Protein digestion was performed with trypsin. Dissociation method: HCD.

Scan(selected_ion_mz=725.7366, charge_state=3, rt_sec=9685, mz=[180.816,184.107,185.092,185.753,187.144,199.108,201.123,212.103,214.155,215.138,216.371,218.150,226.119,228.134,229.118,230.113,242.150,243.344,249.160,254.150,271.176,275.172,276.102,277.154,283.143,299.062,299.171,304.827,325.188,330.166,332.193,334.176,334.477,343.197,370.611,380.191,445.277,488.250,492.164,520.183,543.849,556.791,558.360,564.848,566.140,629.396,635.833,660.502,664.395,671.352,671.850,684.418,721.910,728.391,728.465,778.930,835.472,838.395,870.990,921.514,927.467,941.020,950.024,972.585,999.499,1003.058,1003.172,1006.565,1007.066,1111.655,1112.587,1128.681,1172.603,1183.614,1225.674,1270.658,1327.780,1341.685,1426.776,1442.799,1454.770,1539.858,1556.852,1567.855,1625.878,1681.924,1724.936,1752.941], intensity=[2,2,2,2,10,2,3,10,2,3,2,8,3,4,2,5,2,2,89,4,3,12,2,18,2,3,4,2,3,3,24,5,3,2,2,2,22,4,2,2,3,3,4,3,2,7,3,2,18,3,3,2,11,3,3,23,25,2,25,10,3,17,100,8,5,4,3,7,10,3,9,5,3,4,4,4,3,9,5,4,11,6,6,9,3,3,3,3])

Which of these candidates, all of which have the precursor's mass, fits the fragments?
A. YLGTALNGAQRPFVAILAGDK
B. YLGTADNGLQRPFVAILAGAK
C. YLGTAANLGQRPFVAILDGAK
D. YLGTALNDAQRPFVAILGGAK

Option D: YLGTALNDAQRPFVAILGGAK. Count the b and y ions that match: 11 for A, 10 for B, 9 for C and 23 for D.

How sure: very strong, 99%
Marked peaks:
y2-NH3 201.12
int(GTA-H2O) 212.10
y2 218.15
int(LN) 228.13
int(GTA) 230.11
a2 249.16
y3 275.17
b2 277.15
int(ALN) 299.17
y4 332.19
b3 334.18
int(LGTA) 343.20
y5 445.28
b5-H2O 488.25
y6 558.36
y11++ 564.85
y7 629.40
y13++ 664.40
y14++ 721.91
y8 728.47
y15++ 778.93
y16++ 835.47
y17++ 870.99
y18++ 921.51
y19-H2O++ 941.02
y19++ 950.02
y10 972.59
y20++ 1006.57
y20++ isotope 1007.07
y11-NH3 1111.66
y11 1128.68
y13 1327.78
y14 1442.80
y15 1556.85